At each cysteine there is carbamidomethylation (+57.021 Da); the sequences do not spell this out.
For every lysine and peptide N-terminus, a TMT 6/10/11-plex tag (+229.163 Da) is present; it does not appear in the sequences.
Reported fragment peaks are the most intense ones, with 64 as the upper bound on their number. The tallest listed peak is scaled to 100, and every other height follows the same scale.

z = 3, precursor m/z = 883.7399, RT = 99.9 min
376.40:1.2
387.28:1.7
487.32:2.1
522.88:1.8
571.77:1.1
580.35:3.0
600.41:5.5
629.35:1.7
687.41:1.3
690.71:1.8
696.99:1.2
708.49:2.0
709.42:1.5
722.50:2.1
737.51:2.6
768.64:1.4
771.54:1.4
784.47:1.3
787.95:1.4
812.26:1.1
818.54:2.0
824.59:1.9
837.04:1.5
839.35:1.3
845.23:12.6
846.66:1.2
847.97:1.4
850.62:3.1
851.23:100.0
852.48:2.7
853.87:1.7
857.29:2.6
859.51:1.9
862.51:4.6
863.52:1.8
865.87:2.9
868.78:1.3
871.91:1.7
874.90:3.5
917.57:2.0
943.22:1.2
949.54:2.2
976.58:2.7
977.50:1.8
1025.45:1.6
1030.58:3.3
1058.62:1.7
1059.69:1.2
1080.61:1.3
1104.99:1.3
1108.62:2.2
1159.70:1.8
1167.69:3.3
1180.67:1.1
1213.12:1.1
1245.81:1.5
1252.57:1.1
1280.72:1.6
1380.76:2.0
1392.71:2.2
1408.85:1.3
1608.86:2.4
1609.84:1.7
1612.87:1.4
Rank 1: SKGES[Phospho]DDFHMDFDSAVAPR - 65%; alternatively S[Phospho]KGESDDFHMDFDSAVAPR - 30%
Same sequence; the site is what is uncertain.
From protein: DNA topoisomerase 2-alpha (TOP2A, P11388)
Observed mass: 2648.198 Da
Peak annotations, taking the likeliest candidate: 580.35 b7-98^2+, 600.41 y6, 722.50 b9-98^2+, 845.23 b11-98^2+ or y8-17, 851.23 p-98^3+, 862.51 y8, 863.52 y8 isotope, 976.58 b13-98^2+, 1108.62 y10, 1392.71 y12

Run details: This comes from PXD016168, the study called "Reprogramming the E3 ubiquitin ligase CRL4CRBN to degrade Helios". Source species: Homo sapiens. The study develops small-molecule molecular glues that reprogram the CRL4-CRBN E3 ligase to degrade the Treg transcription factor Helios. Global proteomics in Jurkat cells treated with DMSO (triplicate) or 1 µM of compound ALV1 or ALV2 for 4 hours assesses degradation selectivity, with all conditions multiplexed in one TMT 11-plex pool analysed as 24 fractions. Cleaved with trypsin. Spectra from Orbitrap Fusion Lumos, fragmentation method CID. Expect fragment mass errors of up to 0.5 m/z.